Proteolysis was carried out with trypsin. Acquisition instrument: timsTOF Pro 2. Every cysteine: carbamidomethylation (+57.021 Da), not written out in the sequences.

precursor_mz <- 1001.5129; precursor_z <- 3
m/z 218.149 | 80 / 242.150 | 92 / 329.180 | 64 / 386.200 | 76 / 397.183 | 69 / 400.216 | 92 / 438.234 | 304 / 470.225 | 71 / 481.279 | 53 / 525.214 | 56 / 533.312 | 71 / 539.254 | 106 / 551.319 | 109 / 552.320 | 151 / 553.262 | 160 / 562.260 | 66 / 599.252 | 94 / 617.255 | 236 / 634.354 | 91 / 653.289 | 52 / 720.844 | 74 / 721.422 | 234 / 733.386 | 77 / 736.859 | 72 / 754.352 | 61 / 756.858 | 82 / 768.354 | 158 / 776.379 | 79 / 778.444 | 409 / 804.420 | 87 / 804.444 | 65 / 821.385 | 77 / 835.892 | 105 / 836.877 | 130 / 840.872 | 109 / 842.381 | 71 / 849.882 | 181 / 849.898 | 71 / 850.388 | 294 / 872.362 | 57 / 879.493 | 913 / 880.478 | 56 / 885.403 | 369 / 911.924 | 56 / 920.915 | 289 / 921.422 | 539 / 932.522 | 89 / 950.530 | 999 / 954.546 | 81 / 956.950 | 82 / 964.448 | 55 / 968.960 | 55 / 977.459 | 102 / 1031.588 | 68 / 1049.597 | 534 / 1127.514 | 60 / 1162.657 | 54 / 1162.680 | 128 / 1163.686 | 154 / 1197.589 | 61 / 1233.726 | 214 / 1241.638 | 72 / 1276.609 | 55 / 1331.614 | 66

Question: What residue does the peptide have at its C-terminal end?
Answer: Lysine (K)

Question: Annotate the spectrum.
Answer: y2 (218.149), y4 (438.234), y5 (551.319), y7 (721.422), y8 (778.444), y9 (879.493), y10 (950.530), y11 (1049.597), y12 (1162.680), y13 (1233.726), b5 (470.225), b6 (617.255), b9 (964.448), b10 (1127.514), b12 (1331.614), b14^2+ (768.354), b15^2+ (849.882), b16^2+ (885.403), b17^2+ (920.915), b18^2+ (977.459), y10-H2O (932.522), y11-H2O (1031.588), b6-CH4SO (553.262), b6-H2O (599.252), b15-H2O^2+ (840.872), b17-H2O^2+ (911.924), internal VATG (329.180), b15^2+ 13C (850.388), b17^2+ 13C (921.422), y12 13C (1163.686)

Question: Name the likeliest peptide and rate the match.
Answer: DSGPLM[+15.9949]PLHYFGFGYAALVATGGIIGYAK
Match confidence: secure

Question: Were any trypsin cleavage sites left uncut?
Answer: Missed sites: 0.

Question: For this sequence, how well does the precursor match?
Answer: m/z (calc) = 1001.5089; error = +4.0 ppm.